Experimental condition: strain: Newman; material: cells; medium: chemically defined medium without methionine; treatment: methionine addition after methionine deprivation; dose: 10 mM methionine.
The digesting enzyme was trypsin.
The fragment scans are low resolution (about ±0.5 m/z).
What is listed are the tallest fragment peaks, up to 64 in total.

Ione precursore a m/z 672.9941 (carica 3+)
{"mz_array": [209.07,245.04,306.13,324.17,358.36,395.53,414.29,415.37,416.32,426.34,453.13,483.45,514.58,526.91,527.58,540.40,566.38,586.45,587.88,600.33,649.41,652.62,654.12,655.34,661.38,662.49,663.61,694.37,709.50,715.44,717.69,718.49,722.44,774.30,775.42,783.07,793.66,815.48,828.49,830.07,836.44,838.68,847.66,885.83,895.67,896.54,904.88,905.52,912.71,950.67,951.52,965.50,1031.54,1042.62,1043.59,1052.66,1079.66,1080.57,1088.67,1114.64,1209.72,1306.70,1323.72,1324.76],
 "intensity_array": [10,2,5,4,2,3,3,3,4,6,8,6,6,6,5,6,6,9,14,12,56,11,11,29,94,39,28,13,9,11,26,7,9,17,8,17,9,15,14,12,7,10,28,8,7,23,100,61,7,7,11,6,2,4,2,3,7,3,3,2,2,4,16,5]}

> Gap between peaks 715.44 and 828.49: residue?
Gap 113.05: leucine or isoleucine (L/I), residue mass 113.08.

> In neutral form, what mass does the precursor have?
2015.960 Da, obtained as 3 × (m/z − 1.00728).

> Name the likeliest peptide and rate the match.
{"AHDEIQPFNHLDLNSMK[+8.0142]": "firm"}

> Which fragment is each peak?
209.07 b2, 306.13 b3-H2O, 324.17 b3, 358.36 y6^2+, 453.13 b4, 483.45 y8^2+, 526.91 b9^2+, 540.40 y9^2+, 566.38 b5, 586.45 b10-H2O^2+, 600.33 y5, 649.41 y16^3+, 694.37 b6, 709.50 b12^2+, 715.44 y6, 783.07 y13^2+, 828.49 y7, 838.68 y14-H2O^2+, 847.66 y14^2+, 904.88 y15^2+, 965.50 y8, 1052.66 b9, 1079.66 y9, 1080.57 y9 M+1, 1306.70 y11-NH3, 1323.72 y11, 1324.76 y11 M+1